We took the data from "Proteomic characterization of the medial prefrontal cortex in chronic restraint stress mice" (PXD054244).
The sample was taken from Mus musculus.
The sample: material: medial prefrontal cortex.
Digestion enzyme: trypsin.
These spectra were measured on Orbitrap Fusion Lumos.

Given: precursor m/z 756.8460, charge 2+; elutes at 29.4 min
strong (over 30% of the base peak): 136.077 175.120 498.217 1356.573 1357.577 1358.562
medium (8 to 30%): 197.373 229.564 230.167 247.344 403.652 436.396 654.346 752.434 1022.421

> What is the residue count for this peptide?
9 residues.

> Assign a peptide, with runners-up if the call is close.
(+304.21)-GEYTMEYC(+57.02)R, 98%

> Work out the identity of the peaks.
175.120,y1
498.217,y3
1022.421,y7
654.346,b3
136.077,imm(Y)

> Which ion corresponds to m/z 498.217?
At m/z 498.217: y3, corresponding to the last 3 residues (YCR), charge 1+.